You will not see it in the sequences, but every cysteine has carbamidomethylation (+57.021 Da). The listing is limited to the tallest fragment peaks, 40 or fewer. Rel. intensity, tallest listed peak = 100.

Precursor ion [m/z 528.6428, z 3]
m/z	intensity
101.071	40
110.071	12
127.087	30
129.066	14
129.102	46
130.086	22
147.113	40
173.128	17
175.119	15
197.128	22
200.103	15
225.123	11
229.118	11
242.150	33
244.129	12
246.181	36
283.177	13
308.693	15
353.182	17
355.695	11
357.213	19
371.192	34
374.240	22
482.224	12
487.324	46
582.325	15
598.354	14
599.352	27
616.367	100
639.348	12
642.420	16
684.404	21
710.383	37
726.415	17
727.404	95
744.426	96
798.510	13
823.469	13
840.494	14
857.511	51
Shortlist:
- [Carbamyl]-KKVEAQLQELQVK [very high, 99%]
Modified residues: carbamylation on the N-terminus | Molecular formula: C69H122N20O22 | Calculated monoisotopic mass: 1582.9043 Da | Share of listed intensity explained: 80% | Source protein: Myosin-9 (MYH9, P35579) | Protein positions: 1248-1260 | Taxon: Homo sapiens
Interpreted peaks:
101.071	40	immonium Q
110.071	12	none
127.087	30	none
129.066	14	none
129.102	46	y1-H2O
130.086	22	y1-NH3
147.113	40	y1
173.128	17	none
175.119	15	none
197.128	22	none
200.103	15	int AQ
225.123	11	none
229.118	11	int VE
242.150	33	int QL
244.129	12	none
246.181	36	y2
283.177	13	b2-NH3
308.693	15	none
353.182	17	int LQE-H2O
355.695	11	b6-NH3(2+)
357.213	19	y3-NH3
371.192	34	int LQE
374.240	22	y3
482.224	12	none
487.324	46	y4
582.325	15	b5-NH3
598.354	14	y5-H2O
599.352	27	b5
616.367	100	y5
639.348	12	none
642.420	16	none
684.404	21	none
710.383	37	b6-NH3
726.415	17	y6-H2O
727.404	95	b6
744.426	96	y6
798.510	13	none
823.469	13	b7-NH3
840.494	14	b7
857.511	51	y7

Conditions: Organism(s): Homo sapiens. The sample: clinical group: histologically normal; time: adult; material: platelets; extract: SDS-PAGE gel protein fractionation; method: gel fractionation, LTQ Orbitrap Velos; fraction: 36. The enzyme used for digestion was trypsin. Fragmentation technique: HCD.